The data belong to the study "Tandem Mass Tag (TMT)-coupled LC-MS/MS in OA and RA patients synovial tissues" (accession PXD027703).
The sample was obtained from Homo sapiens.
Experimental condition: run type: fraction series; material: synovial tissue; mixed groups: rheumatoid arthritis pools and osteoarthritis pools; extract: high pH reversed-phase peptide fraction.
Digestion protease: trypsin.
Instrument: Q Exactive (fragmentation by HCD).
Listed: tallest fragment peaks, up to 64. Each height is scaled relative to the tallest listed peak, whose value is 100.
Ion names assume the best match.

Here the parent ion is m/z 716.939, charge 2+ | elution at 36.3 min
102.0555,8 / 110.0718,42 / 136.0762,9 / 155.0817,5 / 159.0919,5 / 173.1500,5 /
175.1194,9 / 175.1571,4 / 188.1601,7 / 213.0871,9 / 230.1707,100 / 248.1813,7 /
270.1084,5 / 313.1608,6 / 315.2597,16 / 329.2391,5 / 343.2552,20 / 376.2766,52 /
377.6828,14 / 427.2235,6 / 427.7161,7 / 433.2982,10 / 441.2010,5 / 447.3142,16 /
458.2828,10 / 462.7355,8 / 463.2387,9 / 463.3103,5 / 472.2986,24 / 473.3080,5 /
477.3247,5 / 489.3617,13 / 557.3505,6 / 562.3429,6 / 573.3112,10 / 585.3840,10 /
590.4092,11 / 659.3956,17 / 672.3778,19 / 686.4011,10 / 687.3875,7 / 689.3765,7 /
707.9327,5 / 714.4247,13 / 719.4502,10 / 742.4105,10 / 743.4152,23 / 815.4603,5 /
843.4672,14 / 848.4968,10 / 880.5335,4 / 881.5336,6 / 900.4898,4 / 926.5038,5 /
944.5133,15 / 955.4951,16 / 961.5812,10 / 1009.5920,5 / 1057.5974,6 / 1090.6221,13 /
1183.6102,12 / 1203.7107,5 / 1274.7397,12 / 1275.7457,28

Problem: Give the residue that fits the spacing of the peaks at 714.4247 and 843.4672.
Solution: The peaks are 129.0425 apart, matching glutamate (E) with residue mass 129.0426.

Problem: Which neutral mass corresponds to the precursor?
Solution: 1431.863 Da [(m/z − 1.00728) × 2].

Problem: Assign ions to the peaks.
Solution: 376.28 y1 +K[TMT6plex], 489.36 y2 +I, 590.41 y3 +T, 719.45 y4 +E, 848.50 y5 +E, 961.58 y6 +L, 1090.62 y7 +E, 343.26 b1 +[TMT6plex]-I, 472.30 b2 +E, 585.38 b3 +L, 714.42 b4 +E, 843.47 b5 +E, 944.51 b6 +T, 1057.60 b7 +I, 926.50 b6-H2O, 315.26 a1, 707.93 parent-H2O^2, 102.06 Imm-E, 230.17 whole tag

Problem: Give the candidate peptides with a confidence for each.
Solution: [TMT6plex]-IELEETIK[TMT6plex]
P(correct): 0.99
Probable co-eluting peptide: [TMT6plex]-IDVDAPDIDIHGPDAK[TMT6plex] (3+, m/z 717.06): 447.31 y2, 458.28 b2, 557.35 b3, 562.34 y3, 659.40 y4, 672.38 b4, 743.42 b5, 955.50 b7, 1183.61 b9